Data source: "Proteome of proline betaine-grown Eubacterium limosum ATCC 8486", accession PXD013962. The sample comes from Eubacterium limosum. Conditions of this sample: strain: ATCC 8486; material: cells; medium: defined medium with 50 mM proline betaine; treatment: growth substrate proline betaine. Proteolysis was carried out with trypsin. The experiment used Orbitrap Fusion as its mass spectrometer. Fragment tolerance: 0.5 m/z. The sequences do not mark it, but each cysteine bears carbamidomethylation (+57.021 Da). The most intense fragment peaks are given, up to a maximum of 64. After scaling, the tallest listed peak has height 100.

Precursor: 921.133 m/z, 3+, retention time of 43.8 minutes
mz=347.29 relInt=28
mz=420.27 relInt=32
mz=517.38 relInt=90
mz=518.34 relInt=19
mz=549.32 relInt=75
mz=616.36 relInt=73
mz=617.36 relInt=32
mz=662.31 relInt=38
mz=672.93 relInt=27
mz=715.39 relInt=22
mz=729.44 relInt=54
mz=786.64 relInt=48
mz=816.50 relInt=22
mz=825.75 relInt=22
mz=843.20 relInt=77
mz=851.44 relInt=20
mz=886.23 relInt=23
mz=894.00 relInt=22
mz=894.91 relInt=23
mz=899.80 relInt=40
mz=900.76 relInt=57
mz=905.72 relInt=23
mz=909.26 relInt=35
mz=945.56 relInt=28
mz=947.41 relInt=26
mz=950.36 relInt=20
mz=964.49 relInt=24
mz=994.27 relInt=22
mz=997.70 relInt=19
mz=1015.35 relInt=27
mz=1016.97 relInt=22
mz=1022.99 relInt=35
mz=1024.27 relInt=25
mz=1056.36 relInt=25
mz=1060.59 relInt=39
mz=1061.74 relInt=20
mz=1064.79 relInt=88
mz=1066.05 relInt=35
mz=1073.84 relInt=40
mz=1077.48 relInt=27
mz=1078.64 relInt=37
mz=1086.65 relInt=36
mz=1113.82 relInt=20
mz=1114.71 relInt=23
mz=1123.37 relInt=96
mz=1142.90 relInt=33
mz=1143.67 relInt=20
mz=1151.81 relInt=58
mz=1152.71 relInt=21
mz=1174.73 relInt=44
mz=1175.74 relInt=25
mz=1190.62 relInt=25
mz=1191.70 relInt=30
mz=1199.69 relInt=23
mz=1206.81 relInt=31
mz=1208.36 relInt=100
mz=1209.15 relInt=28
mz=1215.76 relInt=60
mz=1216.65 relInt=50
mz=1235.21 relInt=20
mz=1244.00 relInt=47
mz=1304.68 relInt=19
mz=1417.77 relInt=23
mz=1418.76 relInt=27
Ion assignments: {"b23++": 1208.36, "b21++": 1123.37, "y5": 517.38, "y16++": 843.20, "y6": 616.36, "y23++": 1215.76, "b22++": 1151.81, "y14++": 729.44, "y15++": 786.64, "b24++": 1244.00, "y11": 1174.73, "b20++": 1073.84, "y17++": 899.80, "y10": 1060.59, "b17++": 909.26, "y3": 347.29, "y9": 945.56, "b10": 1077.48, "y13++": 672.93, "b19++": 1024.27, "y11 13C": 1175.74, "b11": 1190.62, "b9": 964.49, "b13": 1417.77, "y8": 816.50, "y7": 715.39, "b16++": 851.44, "y18++": 950.36, "y10 13C": 1061.74, "y5 13C": 518.34, "b12": 1304.68}
Possible sequences:
1. ISMPGMMDTILNLGLNDETVVGLAEK 0.99
PTMs: none; Monoisotopic mass: 2760.3748 Da; Share of listed intensity explained: 55%; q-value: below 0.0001; Measured neutral mass: 2760.377 Da; Residues whose order the peaks leave open: I1-M3, P4-D8, G14-L15, E25-K26